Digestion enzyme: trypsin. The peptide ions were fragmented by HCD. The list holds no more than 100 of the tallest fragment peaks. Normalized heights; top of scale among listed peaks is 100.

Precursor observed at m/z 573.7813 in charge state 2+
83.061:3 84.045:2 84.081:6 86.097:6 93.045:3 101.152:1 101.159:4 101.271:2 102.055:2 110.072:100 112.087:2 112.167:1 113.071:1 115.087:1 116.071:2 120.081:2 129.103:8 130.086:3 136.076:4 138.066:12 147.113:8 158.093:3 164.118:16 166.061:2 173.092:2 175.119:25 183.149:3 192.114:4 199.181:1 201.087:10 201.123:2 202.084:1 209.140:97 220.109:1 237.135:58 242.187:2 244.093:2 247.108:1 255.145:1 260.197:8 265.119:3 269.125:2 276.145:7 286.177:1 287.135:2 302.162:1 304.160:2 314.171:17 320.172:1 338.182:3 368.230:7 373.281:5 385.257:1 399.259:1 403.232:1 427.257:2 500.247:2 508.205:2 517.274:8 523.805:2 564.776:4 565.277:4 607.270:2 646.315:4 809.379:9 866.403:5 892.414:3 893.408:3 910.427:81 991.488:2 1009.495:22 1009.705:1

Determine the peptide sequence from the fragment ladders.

Since the precursor at m/z 573.7813 has charge 2+, its neutral mass is 1145.548 Da.

We read the y series from the C-terminus, starting from water plus a proton (19.018):
y1 175.119: +156.101 = R
y2 304.160: +129.041 = E
y3 403.232: +99.072 = V
y4 517.274: +114.042 = N
y5 646.315: +129.041 = E
y6 809.379: +163.064 = Y
y7 910.427: +101.048 = T
y8 1009.495: +99.068 = V
Subtracting the last y ion from MH+: 137.06 = H

b series read N-terminus first; origin at a proton (1.007):
b2 237.135: +236.128 = possibly H + V
b3 338.182: +101.047 = T

Match: HVTYENVER, calculated mass 1145.547 Da.

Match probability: 99%
Peak assignments: 84.05 [Imm-E-H2O] | 102.06 [Imm-E] | 110.07 [Imm-H] | 112.09 [Imm-R-NH3] | 136.08 [Imm-Y] | 158.09 [y1-NH3] | 175.12 [y1] | 201.12 [int VT] | 209.14 [a2] | 237.14 [b2] | 244.09 [int EN] | 247.11 [int TY-H2O] | 265.12 [int TY] | 287.14 [y2-NH3] | 304.16 [y2] | 320.17 [b3-H2O] | 338.18 [b3] | 403.23 [y3] | 500.25 [y4-NH3] | 508.21 [int TYEN] | 517.27 [y4] | 564.78 [precursor-H2O²⁺] | 565.28 [precursor-H2O²⁺ isotope] | 646.32 [y5] | 809.38 [y6] | 892.41 [y7-H2O] | 893.41 [y7-NH3] | 910.43 [y7] | 991.49 [y8-H2O] | 1009.50 [y8]